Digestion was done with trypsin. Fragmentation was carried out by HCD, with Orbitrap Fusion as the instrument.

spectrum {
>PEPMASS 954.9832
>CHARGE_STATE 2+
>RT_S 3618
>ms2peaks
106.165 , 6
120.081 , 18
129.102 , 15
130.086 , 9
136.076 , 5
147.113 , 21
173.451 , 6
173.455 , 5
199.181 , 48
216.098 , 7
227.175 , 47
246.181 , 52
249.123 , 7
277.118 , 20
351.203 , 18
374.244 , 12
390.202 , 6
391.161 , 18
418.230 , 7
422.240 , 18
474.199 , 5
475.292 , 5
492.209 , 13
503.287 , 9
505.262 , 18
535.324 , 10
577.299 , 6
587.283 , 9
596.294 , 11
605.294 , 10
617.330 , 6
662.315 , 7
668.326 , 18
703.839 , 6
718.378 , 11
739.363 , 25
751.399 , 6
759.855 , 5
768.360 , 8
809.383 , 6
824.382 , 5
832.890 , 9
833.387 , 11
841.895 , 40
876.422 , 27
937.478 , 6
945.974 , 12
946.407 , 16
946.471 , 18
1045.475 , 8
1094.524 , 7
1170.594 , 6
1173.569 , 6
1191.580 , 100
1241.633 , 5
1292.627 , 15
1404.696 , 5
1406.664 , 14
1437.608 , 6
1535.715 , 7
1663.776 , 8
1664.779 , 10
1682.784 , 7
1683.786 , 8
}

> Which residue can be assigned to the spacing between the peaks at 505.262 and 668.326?
The residue matching the gap of 163.064 is tyrosine (Y), residue mass 163.063.

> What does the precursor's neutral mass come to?
(m/z − 1.00728) × 2 = 1907.952 Da.

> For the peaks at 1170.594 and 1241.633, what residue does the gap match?
For a gap of 71.039, the match is alanine (A), with residue mass 71.037.

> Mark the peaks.
y1 +K at 147.11; y2 +V at 246.18; y4 +GD at 418.23; y5 +S at 505.26; y6 +Y at 668.33; y7 +A at 739.36; y8 +H at 876.42; y10 +FA at 1094.52; y11 +P at 1191.58; y11++ at 596.29; y12 +T at 1292.63; y13 +N at 1406.66; y13++ at 703.84; y14 +E at 1535.72; y14++ at 768.36; y15 +F at 1682.78; y15++ at 841.90; b2 +LI at 227.18; b3 +F at 374.24; b4 +E at 503.29; b5 +N at 617.33; b6 +T at 718.38; b10 at 1170.59; b11 +A at 1241.63; b12 +Y at 1404.70; b15 +SGD at 1663.78; y1-H2O at 129.10; y1-NH3 at 130.09; y11-H2O at 1173.57; y11-H2O++ at 587.28; y14-NH3++ at 759.86; y15-H2O at 1664.78; y15-H2O++ at 832.89; y15-NH3++ at 833.39; a2 at 199.18; a4 at 475.29; precursor-H2O++ at 945.97; precursor-NH3++ at 946.47; internal NT at 216.10; internal FE-CO at 249.12; internal FE at 277.12; internal IFE at 390.20; internal FEN at 391.16; internal FENT at 492.21; imm(F) at 120.08; imm(Y) at 136.08; y15 M+1 at 1683.79

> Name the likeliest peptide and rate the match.
1) LIFENTPFAHAYSGDVK - firm, 99%

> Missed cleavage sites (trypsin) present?
None.

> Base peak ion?
What appears at m/z 1191.580 is y11, namely the last 11 residues (PFAHAYSGDVK), charge 1+.

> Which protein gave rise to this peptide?
Zinc protease-like protein (SMUL_1087, A0AA86DXR4, Sulfurospirillum multivorans), residues 149 to 165.

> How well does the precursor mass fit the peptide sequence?
The computed m/z is 954.9782; the error is therefore +5.3 ppm.